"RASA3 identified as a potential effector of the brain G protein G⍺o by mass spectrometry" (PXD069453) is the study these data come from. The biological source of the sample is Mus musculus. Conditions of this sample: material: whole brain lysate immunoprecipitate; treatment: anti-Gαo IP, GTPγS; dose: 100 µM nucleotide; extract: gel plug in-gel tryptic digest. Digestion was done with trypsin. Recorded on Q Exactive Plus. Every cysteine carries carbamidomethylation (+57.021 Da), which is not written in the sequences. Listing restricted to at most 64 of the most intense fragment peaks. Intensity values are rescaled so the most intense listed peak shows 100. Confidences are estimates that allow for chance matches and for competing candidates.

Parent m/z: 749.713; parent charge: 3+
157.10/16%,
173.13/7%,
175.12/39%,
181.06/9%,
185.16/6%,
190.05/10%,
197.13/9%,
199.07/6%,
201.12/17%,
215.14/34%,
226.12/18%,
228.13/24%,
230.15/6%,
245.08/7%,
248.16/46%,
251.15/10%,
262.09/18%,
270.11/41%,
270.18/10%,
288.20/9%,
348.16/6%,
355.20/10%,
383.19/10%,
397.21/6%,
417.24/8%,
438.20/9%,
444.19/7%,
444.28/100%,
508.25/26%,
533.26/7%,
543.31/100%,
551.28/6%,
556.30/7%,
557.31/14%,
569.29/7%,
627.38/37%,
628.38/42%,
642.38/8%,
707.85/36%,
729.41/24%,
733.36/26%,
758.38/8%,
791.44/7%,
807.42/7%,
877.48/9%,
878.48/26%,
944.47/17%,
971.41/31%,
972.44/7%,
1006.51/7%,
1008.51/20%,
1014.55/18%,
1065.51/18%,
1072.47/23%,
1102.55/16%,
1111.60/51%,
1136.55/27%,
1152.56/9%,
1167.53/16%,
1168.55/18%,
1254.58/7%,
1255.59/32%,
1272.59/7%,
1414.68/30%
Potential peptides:
#1 LHEQPQFQGAPGDLSVPAVEK: highly likely
PTMs: none
Elemental formula: C100H155N27O32
Share of listed intensity explained: 33%
Backbone bonds with an ion: 9 of 20
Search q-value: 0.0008
Neutral mass: 2246.117 Da
Order not shown by the fragments: L1-H2, E3-Q4, P5-Q6, F7-G9, G12-L14, P17-K21
Peaks accounted for:
mz,ion
226.12,internal-GAP
251.15,b2
270.11,internal-PGD
355.20,internal-SVPA
383.19,internal-PGDL
397.21,internal-PAVE
508.25,b4
533.26,b9²⁺
543.31,y5
556.30,y11²⁺
569.29,internal-PGDLSV
642.38,y6
729.41,y7
733.36,b6
1014.55,y10
1065.51,b9
1111.60,y11
1136.55,b10